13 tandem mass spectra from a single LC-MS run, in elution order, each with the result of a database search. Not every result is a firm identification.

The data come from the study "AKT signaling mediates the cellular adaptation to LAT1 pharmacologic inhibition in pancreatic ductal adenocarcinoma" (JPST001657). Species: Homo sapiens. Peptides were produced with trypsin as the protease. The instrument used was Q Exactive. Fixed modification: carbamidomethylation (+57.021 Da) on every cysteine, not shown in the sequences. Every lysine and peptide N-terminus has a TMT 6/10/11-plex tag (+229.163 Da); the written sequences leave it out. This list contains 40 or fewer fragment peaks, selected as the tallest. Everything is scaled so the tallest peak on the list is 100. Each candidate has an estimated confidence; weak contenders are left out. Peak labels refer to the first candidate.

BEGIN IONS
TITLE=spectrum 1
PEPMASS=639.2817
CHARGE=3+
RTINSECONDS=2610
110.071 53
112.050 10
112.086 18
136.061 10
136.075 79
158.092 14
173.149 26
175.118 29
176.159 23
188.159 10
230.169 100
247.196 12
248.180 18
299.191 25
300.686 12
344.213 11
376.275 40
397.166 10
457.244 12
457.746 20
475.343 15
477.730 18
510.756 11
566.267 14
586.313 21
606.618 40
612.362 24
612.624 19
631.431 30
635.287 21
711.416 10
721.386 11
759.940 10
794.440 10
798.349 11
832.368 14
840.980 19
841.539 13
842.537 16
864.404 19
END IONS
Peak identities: 230.169 intact tag, 136.075 imm Y, 606.618 p-H3PO4^3, 175.118 y1, 635.287 y6-H3PO4, 586.313 b4, 864.404 b6, 477.730 y8-H3PO4^2, 112.086 imm R-NH3, 158.092 y1-NH3, 566.267 y5, 510.756 b7^2, 344.213 b1, 798.349 y7-H3PO4
Sequences that fit:
  NQGGYDRYS[Phospho]GGNYR (confidence 0.99)

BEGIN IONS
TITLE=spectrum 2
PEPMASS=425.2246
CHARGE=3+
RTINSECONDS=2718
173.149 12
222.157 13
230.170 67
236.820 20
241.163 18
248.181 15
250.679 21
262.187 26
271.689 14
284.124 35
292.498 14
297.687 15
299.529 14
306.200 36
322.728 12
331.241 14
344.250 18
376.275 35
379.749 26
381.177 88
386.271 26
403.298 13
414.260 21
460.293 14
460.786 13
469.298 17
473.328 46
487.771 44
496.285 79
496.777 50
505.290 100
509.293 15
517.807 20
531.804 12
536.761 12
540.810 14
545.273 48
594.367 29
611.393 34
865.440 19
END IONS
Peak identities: 230.170 intact tag, 473.328 y2, 376.275 y1, 414.260 b2
Sequences that fit:
  SPYS[Phospho]GPK (confidence 0.60)
  SPY[Phospho]SGPK (confidence 0.25)
Too few site-determining ions to place the modification firmly.

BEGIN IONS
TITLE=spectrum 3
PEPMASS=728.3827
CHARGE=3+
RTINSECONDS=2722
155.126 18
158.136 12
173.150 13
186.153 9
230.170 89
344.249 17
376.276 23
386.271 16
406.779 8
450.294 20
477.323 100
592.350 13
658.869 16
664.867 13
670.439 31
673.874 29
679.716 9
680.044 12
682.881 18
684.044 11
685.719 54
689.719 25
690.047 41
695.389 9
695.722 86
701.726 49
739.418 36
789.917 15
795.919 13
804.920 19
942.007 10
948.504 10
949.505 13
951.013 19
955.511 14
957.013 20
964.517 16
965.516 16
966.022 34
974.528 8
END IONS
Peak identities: 477.323 y2, 230.170 intact tag, 695.722 p-H3PO4^3, 739.418 y4, 673.874 b9-H3PO4^2, 376.276 y1, 450.294 b4-H3PO4^2, 804.920 b11-H3PO4^2, 386.271 b1, 592.350 y3, 406.779 b3-H3PO4^2
Sequences that fit:
  RKS[Phospho]STSGSDFDTK (confidence 0.90)
  RKSS[Phospho]TSGSDFDTK (confidence 0.05)
Too few site-determining ions to place the modification firmly.

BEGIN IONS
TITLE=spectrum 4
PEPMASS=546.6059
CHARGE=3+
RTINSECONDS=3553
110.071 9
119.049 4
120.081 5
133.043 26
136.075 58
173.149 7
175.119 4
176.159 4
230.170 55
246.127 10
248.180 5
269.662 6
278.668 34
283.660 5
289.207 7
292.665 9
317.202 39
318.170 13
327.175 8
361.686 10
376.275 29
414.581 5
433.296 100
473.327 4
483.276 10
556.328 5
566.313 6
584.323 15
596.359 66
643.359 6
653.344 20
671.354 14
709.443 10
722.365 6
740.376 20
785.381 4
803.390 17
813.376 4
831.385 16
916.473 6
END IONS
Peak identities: 433.296 y2, 596.359 y3, 136.075 imm Y, 230.170 intact tag, 317.202 b1, 376.275 y1, 133.043 imm C(cam), 831.385 b6-H3PO4, 584.323 b4-H3PO4, 671.354 b5-H3PO4, 709.443 y4, 483.276 b3-H3PO4, 289.207 a1
Sequences that fit:
  SPS[Phospho]TSCLYGK (confidence 0.75)
  SPST[Phospho]SCLYGK (confidence 0.20)
Too few site-determining ions to place the modification firmly.

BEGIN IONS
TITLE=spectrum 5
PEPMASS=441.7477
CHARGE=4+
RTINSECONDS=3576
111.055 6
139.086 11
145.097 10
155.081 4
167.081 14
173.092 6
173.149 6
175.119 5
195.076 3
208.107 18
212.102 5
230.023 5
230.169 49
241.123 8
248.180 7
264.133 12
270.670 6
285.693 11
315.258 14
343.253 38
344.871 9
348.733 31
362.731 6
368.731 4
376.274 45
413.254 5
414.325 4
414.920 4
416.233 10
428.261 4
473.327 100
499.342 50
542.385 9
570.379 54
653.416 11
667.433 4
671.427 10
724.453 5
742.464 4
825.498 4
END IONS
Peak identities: 473.327 y2, 570.379 b4, 499.342 b3, 230.169 intact tag, 376.274 y1, 343.253 b1, 315.258 a1, 285.693 y3^2, 653.416 b5-H2O, 145.097 int(AT-CO), 671.427 b5, 542.385 a4, 173.092 int(AT), 724.453 b6-H2O, 414.325 a2, 155.081 int(AT-H2O), 825.498 b7-H2O, 742.464 b6, 368.731 y5-H3PO4^2, 667.433 y4
Sequences that fit:
  LVGATATSS[Phospho]PPPK (confidence 0.80)
  LVGATAT[Phospho]SSPPPK (confidence 0.10)
Too few site-determining ions to place the modification firmly.

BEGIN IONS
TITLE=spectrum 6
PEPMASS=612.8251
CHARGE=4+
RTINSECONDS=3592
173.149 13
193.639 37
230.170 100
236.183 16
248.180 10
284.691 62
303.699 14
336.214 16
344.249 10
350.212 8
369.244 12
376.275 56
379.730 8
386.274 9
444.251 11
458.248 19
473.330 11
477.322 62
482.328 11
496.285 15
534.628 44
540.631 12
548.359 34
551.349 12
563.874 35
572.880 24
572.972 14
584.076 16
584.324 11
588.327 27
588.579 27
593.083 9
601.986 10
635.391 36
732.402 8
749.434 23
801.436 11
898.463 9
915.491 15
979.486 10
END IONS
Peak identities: 230.170 intact tag, 477.322 y2, 284.691 b3-H3PO4^2, 376.275 y1, 193.639 b1^2, 635.391 y4, 548.359 y3, 588.327 p-H3PO4^4, 588.579 p-H3PO4^4 M+1, 749.434 y5, 458.248 b6-H3PO4^2, 915.491 b6-H3PO4, 801.436 b10-H3PO4^2, 482.328 b2-NH3, 979.486 y7, 386.274 b1, 732.402 y5-NH3, 350.212 b4-H3PO4^2
Sequences that fit:
  RLS[Phospho]MSEVKDDNSATK (confidence 0.99)

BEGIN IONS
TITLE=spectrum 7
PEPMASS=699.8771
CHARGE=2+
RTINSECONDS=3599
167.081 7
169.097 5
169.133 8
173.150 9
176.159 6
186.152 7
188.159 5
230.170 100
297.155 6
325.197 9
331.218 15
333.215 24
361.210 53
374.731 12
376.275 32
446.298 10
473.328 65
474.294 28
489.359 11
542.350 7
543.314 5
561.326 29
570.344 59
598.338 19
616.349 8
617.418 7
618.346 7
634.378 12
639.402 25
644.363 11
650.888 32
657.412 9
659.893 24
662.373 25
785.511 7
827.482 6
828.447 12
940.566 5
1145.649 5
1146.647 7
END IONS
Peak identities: 230.170 intact tag, 473.328 y2, 361.210 b1, 376.275 y1, 650.888 p-H3PO4^2, 561.326 b3, 474.294 b2, 639.402 y4-H3PO4, 662.373 b4, 333.215 a1, 634.378 a4, 828.447 b6-H3PO4, 644.363 b4-H2O, 446.298 a2, 542.350 y3-H3PO4, 827.482 y6-H3PO4, 543.314 b3-H2O, 940.566 y7-H3PO4
Sequences that fit:
  MISTPS[Phospho]PK (confidence 0.98)

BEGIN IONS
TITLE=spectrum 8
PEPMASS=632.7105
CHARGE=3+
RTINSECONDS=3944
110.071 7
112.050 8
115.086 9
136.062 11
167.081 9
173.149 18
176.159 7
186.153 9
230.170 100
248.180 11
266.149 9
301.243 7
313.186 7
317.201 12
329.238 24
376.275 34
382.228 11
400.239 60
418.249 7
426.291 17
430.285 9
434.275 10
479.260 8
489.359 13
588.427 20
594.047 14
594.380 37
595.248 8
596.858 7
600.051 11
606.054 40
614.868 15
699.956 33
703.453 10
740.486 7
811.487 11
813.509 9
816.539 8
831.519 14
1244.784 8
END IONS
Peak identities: 230.170 intact tag, 400.239 b2-H3PO4, 376.275 y1, 699.956 y8^2, 588.427 y3, 489.359 y2, 317.201 b1, 811.487 int(PQKLD), 600.051 p-H3PO4^3, 703.453 y4, 816.539 y5
Sequences that fit:
  ST[Phospho]PQKLDVIK (confidence 0.98)

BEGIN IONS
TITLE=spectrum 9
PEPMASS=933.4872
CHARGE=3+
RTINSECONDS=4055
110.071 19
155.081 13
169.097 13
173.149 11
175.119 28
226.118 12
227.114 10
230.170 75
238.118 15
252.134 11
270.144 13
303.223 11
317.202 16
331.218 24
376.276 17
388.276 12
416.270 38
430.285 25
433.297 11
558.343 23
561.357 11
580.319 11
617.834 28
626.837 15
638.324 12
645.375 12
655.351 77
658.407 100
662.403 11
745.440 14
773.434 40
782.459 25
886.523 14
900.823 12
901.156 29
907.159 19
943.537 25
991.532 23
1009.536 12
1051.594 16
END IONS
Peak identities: 655.351 y6, 230.170 intact tag, 773.434 b5, 901.156 p-H3PO4^3 M+1, 175.119 y1, 617.834 y12-H3PO4^2, 430.285 b2, 943.537 b7, 331.218 b1, 991.532 y10-H3PO4, 558.343 b3, 745.440 a5, 886.523 b6, 645.375 b4, 638.324 y6-NH3, 900.823 p-H3PO4^3, 252.134 int(GPP), 303.223 a1
Sequences that fit:
  TVQSQIGPPLTDSRPLGS[Phospho]PPNATR (confidence 0.60)
  TVQSQIGPPLTDS[Phospho]RPLGSPPNATR (confidence 0.20)
  TVQSQIGPPLT[Phospho]DSRPLGSPPNATR (confidence 0.10)
Too few site-determining ions to place the modification firmly.

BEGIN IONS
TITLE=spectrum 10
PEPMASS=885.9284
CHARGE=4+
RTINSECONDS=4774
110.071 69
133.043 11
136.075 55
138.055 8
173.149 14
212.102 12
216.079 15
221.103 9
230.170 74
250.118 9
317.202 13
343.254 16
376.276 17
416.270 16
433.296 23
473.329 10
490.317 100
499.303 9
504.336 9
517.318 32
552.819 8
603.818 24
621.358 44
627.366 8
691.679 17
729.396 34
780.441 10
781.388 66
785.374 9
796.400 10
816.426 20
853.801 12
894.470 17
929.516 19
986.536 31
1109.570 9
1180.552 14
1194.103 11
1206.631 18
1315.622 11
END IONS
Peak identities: 490.317 y3, 230.170 intact tag, 110.071 imm H, 781.388 y5, 136.075 imm Y, 621.358 y4, 729.396 b5, 517.318 b3, 986.536 b8, 603.818 b10-H3PO4^2, 433.296 y2, 816.426 b6, 929.516 b7, 1206.631 b10-H3PO4, 376.276 y1, 894.470 y6, 416.270 b2, 317.202 b1, 133.043 imm C(cam), 785.374 b13^2, 499.303 b3-H2O
Sequences that fit:
  SVTPDSLGHT[Phospho]PPARGEEELSNYICMGGK (confidence 0.99)

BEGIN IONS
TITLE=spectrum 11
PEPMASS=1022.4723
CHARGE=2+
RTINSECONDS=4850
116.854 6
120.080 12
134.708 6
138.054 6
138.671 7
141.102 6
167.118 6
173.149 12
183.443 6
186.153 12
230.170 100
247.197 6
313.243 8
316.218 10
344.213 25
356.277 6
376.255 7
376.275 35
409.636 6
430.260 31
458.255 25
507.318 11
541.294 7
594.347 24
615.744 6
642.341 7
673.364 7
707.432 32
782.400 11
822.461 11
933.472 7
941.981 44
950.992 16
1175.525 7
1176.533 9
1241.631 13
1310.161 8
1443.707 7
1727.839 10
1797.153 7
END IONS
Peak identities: 230.170 intact tag, 376.275 y1, 707.432 y4, 430.260 a2, 344.213 b1, 458.255 b2, 594.347 y3, 120.080 imm F, 822.461 y5, 507.318 y2, 316.218 a1, 541.294 b3-CH4SO
Sequences that fit:
  NNM[Oxidation]T[Phospho]ASMFDLSMK (confidence 0.45)
  NNMT[Phospho]ASM[Oxidation]FDLSMK (confidence 0.30)
  NNM[Oxidation]TAS[Phospho]MFDLSMK (confidence 0.20)
Too few site-determining ions to place the modification firmly.

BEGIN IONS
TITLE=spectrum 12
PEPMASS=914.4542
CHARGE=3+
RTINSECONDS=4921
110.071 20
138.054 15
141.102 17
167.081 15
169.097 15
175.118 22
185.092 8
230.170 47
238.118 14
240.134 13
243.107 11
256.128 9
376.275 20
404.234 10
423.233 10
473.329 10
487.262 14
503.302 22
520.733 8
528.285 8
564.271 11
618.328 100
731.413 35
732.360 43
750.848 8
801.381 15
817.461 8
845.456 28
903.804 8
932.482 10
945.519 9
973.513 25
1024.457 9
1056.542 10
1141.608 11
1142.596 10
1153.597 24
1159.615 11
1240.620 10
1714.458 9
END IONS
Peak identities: 618.328 b4, 230.170 intact tag, 732.360 y7, 731.413 b5, 845.456 b6, 973.513 b7, 1153.597 y12-H3PO4, 503.302 b3, 175.118 y1, 141.102 int(PA-CO), 167.081 int(SP-H2O), 169.097 int(PA), 801.381 y8-H3PO4, 238.118 int(SPA-H2O), 240.134 int(PAA), 243.107 int(NQ), 1159.615 b9, 564.271 y5, 1141.608 b9-H2O, 1056.542 y11-H3PO4, 404.234 b2, 1142.596 b9-NH3, 1240.620 y13-H3PO4, 945.519 a7, 256.128 int(SPA), 817.461 a6, 185.092 int(SP)
Sequences that fit:
  SSVDLNQVSMLSPAALS[Phospho]PASSSQR (confidence 0.98)

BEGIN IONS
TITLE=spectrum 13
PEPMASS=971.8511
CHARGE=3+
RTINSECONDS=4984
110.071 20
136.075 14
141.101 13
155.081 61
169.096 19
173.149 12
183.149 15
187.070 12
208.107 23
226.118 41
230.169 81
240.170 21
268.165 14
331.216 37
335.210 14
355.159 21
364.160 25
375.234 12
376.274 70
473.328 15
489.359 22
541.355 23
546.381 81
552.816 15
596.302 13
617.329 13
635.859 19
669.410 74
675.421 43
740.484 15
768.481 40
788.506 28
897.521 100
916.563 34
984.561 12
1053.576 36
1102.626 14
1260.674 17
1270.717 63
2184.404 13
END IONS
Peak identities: 897.521 b6, 546.381 y3, 230.169 intact tag, 669.410 b4, 376.274 y1, 1270.717 y10, 155.081 int(PG), 675.421 y4, 226.118 int(PQ), 768.481 b5, 331.216 b1, 1053.576 b8-H3PO4, 916.563 y6, 788.506 y5, 541.355 b3, 489.359 y2, 355.159 int(PAGE), 169.096 int(PA), 635.859 y10^2, 740.484 a5, 268.165 int(PGL), 1102.626 y8, 141.101 int(PA-CO), 596.302 int(PAGEQL), 984.561 b7, 187.070 int(GE)
Sequences that fit:
  TPIQVESS[Phospho]PQPGLPAGEQLEGLK (confidence 0.98)